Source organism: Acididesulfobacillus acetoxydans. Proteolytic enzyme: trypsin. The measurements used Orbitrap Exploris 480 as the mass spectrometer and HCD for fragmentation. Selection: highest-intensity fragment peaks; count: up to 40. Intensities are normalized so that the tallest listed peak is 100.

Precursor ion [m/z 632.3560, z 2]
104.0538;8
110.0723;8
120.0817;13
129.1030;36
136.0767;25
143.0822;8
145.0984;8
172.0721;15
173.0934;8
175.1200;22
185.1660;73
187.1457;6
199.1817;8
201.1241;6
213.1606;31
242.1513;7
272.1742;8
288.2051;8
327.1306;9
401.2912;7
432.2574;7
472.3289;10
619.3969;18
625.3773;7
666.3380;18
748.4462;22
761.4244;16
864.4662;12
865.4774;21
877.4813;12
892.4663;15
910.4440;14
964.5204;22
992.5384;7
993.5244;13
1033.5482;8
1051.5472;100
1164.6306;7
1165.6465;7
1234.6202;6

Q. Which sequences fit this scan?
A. VLSSEEFALLR [99%]

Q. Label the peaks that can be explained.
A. imm. F 120.0817 | y_1 175.1200 | a_2 185.1660 | int LS 201.1241 | b_2 213.1606 | y_2 288.2051 | y_3 401.2912 | y_4 472.3289 | y_5 619.3969 | y_6 748.4462 | y_7 877.4813 | y_8 964.5204 | y_9-H2O 1033.5482 | y_9 1051.5472 | y_10 1164.6306

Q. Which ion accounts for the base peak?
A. The ion observed at m/z 1051.5472 is y_9. It represents the last 9 residues (SSEEFALLR), charge 1+.

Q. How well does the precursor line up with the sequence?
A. That is an error of +8.2 ppm, since the calculated m/z is 632.3508.